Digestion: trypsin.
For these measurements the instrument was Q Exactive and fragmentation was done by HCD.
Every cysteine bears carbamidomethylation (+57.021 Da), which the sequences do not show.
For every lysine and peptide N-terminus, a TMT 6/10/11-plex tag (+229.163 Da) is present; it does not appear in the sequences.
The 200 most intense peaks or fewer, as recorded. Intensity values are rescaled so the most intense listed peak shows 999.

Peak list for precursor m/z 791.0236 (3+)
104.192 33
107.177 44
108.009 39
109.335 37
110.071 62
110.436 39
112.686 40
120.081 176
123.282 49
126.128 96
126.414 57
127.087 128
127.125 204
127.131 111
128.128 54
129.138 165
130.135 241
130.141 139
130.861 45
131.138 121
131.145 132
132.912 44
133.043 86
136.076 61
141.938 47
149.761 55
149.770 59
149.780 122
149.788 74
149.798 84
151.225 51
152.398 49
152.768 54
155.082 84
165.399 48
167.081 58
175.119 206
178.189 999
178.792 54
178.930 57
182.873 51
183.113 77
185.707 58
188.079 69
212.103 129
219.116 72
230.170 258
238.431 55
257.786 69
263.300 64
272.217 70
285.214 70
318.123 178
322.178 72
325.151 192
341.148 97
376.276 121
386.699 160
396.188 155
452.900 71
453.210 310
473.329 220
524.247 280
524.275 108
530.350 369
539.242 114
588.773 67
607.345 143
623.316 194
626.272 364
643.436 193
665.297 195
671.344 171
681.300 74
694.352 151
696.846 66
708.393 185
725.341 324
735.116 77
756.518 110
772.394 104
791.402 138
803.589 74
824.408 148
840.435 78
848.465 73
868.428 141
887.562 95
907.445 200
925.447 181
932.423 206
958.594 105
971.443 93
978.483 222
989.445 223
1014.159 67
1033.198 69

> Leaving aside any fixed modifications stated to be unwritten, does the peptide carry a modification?
Yes, it is modified: oxidation on M1 and oxidation on M11.

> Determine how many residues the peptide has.
The peptide is 18 residues long.

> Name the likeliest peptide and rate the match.
M[Oxidation]FFTCGPNEAM[Oxidation]VVSGFCR
Probability: 99%

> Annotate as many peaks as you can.
120.081 (Imm-F), 126.128 (tag reporter), 127.125 (tag reporter), 127.131 (tag reporter), 128.128 (tag reporter), 129.138 (tag reporter), 130.135 (tag reporter), 130.141 (tag reporter), 131.138 (tag reporter), 131.145 (tag reporter), 133.043 (Imm-C(cam)), 175.119 (y1), 230.170 (whole tag), 318.123 (y2-NH3), 341.148 (int(PNE)), 524.275 (b2), 539.242 (y4), 607.345 (b3-CH4SO), 626.272 (y5), 671.344 (b3), 708.393 (b4-CH4SO), 725.341 (y6), 772.394 (b4), 824.408 (y7), 868.428 (b5-CH4SO), 907.445 (y8-CH4SO), 925.447 (b6-CH4SO), 932.423 (b5), 971.443 (y8), 978.483 (y9-CH4SO), 989.445 (b6)

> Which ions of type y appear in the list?
y1, y4, y5, y6, y7 and y8.

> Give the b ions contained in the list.
b2, b3, b4, b5 and b6.